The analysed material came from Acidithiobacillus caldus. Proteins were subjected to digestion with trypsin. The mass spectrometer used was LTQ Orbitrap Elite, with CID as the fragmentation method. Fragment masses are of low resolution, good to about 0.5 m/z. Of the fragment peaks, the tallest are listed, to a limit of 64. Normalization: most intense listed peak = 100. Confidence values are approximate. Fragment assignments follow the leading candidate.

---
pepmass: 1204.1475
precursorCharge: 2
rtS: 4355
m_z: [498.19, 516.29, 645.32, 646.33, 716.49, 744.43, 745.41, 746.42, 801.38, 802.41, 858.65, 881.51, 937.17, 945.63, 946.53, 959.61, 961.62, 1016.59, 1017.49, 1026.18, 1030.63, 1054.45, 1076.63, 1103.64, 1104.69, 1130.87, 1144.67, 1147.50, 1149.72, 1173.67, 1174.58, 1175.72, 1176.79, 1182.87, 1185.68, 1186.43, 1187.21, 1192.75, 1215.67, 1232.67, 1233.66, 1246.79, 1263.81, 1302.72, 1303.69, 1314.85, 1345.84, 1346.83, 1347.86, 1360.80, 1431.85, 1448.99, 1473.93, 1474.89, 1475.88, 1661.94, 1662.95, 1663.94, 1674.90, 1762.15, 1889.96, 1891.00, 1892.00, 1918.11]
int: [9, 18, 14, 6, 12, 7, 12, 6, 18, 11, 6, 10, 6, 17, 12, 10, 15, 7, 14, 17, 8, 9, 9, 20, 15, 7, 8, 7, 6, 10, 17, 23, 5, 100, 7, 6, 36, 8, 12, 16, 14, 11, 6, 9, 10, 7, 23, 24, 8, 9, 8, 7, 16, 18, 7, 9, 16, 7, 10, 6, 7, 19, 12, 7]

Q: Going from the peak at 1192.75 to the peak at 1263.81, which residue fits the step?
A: Here the gap is 71.06, a match for alanine (A) with its residue mass of 71.04.

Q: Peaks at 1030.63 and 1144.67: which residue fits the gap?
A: Spacing 114.04 -> asparagine (N), residue mass 114.04.

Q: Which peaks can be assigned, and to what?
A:
716.49	y7
959.61	y10 +GGE
1030.63	y11 +A
1144.67	y12 +N
1215.67	y13 +A
1314.85	y14 +V
961.62	y19(2+)
1026.18	y20(2+) +E
1147.50	y22(2+) +IE
1192.75	b10
1263.81	b11 +A
1448.99	b13 +NA
1076.63	b9-NH3
1174.58	b10-H2O
1175.72	b10-NH3
1246.79	b11-NH3
1360.80	b12-NH3
1431.85	b13-NH3
1674.90	b16-NH3
1918.11	b19-NH3
1176.79	b10-NH3 isotope

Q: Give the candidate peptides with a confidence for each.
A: [+43.0058]-AIEEPLRQIVANAGGEGSVVLNK
Conf.: probable

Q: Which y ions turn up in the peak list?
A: y7, y10, y11, y12, y13, y14, y19, y20 and y22.

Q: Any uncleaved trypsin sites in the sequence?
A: 1 altogether: after R7.